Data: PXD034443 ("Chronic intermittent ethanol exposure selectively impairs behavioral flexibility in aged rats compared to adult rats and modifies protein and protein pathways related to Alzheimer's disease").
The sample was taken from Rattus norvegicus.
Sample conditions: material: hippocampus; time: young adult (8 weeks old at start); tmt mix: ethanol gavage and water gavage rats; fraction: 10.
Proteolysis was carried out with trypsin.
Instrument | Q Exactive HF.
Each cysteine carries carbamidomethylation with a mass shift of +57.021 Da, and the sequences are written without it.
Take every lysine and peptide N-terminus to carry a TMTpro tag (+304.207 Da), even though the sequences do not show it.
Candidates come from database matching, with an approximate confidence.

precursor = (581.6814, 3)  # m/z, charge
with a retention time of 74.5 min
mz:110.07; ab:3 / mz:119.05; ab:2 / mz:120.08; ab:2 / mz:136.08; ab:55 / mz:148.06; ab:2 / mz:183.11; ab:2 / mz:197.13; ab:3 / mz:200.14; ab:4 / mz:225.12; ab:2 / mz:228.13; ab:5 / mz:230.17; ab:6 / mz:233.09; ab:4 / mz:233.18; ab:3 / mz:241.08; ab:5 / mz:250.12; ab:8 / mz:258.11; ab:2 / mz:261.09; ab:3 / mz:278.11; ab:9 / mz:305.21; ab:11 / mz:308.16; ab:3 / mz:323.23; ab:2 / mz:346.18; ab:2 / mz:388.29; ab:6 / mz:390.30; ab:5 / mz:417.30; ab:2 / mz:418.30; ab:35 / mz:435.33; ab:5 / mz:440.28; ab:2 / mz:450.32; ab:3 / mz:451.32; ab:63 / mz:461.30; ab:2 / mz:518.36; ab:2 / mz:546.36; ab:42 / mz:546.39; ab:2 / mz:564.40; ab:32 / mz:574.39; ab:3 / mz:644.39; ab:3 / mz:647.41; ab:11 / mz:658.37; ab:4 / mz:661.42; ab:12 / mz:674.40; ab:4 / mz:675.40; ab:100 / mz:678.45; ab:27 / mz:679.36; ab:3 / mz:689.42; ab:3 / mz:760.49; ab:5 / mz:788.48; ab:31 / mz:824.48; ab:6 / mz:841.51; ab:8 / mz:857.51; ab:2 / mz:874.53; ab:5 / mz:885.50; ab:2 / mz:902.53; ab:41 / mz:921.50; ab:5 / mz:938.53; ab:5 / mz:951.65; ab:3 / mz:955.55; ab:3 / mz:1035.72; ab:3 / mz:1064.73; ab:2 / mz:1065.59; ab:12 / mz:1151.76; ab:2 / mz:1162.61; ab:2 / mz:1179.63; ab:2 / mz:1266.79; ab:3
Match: LQELNYNLK 99%
Molecular formula: C67[13C]14H133N15[15N]4O22 | Theoretical neutral mass: 1742.0224 Da | Share of listed intensity explained: 85% | Cleavages seen: 8 of 8 | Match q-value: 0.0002 | Precursor neutral mass: 1742.022 Da | Order taken from the database: none
Fragment ions:
mz:110.07; ab:3; id:unknown / mz:119.05; ab:2; id:unknown / mz:120.08; ab:2; id:unknown / mz:136.08; ab:55; id:immonium Y / mz:148.06; ab:2; id:unknown / mz:183.11; ab:2; id:unknown / mz:197.13; ab:3; id:unknown / mz:200.14; ab:4; id:internal LN-CO / mz:225.12; ab:2; id:unknown / mz:228.13; ab:5; id:internal LN / mz:230.17; ab:6; id:unknown / mz:233.09; ab:4; id:unknown / mz:233.18; ab:3; id:unknown / mz:241.08; ab:5; id:unknown / mz:250.12; ab:8; id:internal NY-CO / mz:258.11; ab:2; id:internal QE / mz:261.09; ab:3; id:unknown / mz:278.11; ab:9; id:internal NY / mz:305.21; ab:11; id:tag ion / mz:308.16; ab:3; id:unknown / mz:323.23; ab:2; id:unknown / mz:346.18; ab:2; id:unknown / mz:388.29; ab:6; id:unknown / mz:390.30; ab:5; id:a1 / mz:417.30; ab:2; id:unknown / mz:418.30; ab:35; id:b1 / mz:435.33; ab:5; id:unknown / mz:440.28; ab:2; id:unknown / mz:450.32; ab:3; id:unknown / mz:451.32; ab:63; id:y1 / mz:461.30; ab:2; id:unknown / mz:518.36; ab:2; id:a2 / mz:546.36; ab:42; id:b2 / mz:546.39; ab:2; id:y2-H2O / mz:564.40; ab:32; id:y2 / mz:574.39; ab:3; id:unknown / mz:644.39; ab:3; id:unknown / mz:647.41; ab:11; id:a3 / mz:658.37; ab:4; id:b3-NH3 / mz:661.42; ab:12; id:y3-NH3 / mz:674.40; ab:4; id:unknown / mz:675.40; ab:100; id:b3 / mz:678.45; ab:27; id:y3 / mz:679.36; ab:3; id:unknown / mz:689.42; ab:3; id:unknown / mz:760.49; ab:5; id:a4 / mz:788.48; ab:31; id:b4 / mz:824.48; ab:6; id:y4-NH3 / mz:841.51; ab:8; id:y4 / mz:857.51; ab:2; id:unknown / mz:874.53; ab:5; id:a5 / mz:885.50; ab:2; id:b5-NH3 / mz:902.53; ab:41; id:b5 / mz:921.50; ab:5; id:unknown / mz:938.53; ab:5; id:y5-NH3 / mz:951.65; ab:3; id:unknown / mz:955.55; ab:3; id:y5 / mz:1035.72; ab:3; id:unknown / mz:1064.73; ab:2; id:unknown / mz:1065.59; ab:12; id:b6 / mz:1151.76; ab:2; id:unknown / mz:1162.61; ab:2; id:b7-NH3 / mz:1179.63; ab:2; id:b7 / mz:1266.79; ab:3; id:unknown